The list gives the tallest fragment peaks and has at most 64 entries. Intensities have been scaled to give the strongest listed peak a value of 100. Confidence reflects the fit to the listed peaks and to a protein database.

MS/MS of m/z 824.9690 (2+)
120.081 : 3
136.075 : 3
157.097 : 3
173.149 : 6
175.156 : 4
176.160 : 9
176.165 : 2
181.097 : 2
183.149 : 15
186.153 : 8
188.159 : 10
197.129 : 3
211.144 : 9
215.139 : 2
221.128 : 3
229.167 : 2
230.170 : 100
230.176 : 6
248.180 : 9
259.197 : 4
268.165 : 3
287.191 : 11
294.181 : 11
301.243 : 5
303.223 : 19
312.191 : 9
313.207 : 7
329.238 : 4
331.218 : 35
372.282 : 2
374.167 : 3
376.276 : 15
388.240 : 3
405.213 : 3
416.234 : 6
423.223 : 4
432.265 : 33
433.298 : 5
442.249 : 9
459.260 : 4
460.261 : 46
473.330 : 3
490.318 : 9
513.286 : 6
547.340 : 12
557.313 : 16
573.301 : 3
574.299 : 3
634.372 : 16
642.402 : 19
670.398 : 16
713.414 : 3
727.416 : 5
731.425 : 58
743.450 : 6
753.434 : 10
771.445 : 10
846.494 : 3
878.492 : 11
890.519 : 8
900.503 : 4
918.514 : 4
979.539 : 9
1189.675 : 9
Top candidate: [TMT6plex]-TEPITFPSGGGK[TMT6plex], confident
Mods: a TMT 6/10/11-plex tag on the N-terminus and a TMT 6/10/11-plex tag on K12
Molecular formula: C69[13C]8H123N15[15N]2O22
Precursor mass error: -0.2 ppm
Explained intensity: 79%
Bonds covered: 11 of 11
Protein: Striatin-3 (Strn3, A0A8I5ZUH2)
Residues: 364-375
Taxon: Rattus norvegicus
Precursor neutral mass: 1647.923 Da
Order not shown by the fragments: none
Peaks accounted for:
- 120.081: imm(F)
- 183.149: int(PI-CO)
- 197.129: int(IT-H2O)
- 211.144: int(PI)
- 215.139: int(IT)
- 230.170: cleaved tag
- 294.181: int(PIT-H2O)
- 303.223: a1+
- 312.191: int(PIT)
- 331.218: b1+
- 376.276: y1+
- 432.265: a2+
- 433.298: y2+
- 442.249: b2-H2O+
- 459.260: int(PITF)
- 460.261: b2+
- 490.318: y3+
- 547.340: y4+
- 557.313: b3+
- 634.372: y5+
- 642.402: a4+
- 670.398: b4+
- 713.414: y6-H2O+
- 731.425: y6+
- 743.450: a5+
- 753.434: b5-H2O+
- 771.445: b5+
- 878.492: y7+
- 890.519: a6+
- 900.503: b6-H2O+
- 918.514: b6+
- 979.539: y8+
- 1189.675: y10+

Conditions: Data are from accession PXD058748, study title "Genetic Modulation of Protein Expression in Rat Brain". Sample: Rattus norvegicus. Proteins were cut into peptides with trypsin. The measurements used Orbitrap Fusion as the mass spectrometer and HCD for fragmentation.